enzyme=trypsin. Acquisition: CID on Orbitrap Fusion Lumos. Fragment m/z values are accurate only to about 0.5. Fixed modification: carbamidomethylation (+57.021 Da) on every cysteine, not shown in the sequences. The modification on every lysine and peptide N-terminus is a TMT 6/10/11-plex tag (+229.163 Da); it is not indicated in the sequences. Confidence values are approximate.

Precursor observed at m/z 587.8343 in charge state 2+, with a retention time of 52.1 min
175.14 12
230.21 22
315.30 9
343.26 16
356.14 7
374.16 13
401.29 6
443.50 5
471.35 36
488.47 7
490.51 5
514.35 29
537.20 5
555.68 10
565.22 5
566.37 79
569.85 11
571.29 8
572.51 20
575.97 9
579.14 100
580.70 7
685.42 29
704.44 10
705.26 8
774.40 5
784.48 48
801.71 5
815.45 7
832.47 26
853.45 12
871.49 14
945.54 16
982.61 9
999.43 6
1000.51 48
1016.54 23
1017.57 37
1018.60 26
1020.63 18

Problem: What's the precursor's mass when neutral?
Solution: With 1.00728 as the proton mass, (m/z − 1.00728) × 2 = 1173.654 Da.

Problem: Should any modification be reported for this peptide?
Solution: No modifications to list.

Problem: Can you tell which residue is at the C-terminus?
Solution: R (arginine).

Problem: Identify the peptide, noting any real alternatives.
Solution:
1. LQDVVSER: 99%

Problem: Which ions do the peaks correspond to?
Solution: y1 = 175.14 | a1 = 315.30 | b1 = 343.26 | y3-NH3 = 374.16 | a2 = 443.50 | b2 = 471.35 | y5-H2O = 571.29 | parent-H2O++ = 579.14 | b4 = 685.42 | y6 = 704.44 | b5 = 784.48 | y7-NH3 = 815.45 | y7 = 832.47 | b6-H2O = 853.45 | b6 = 871.49 | b7-H2O = 982.61 | b7 = 1000.51

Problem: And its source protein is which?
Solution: Retinoblastoma-like protein 1 (RBL1, P28749), residues 1058 to 1065.

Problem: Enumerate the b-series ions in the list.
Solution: b1, b2, b4, b5, b6 and b7.

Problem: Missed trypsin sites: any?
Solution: None were missed.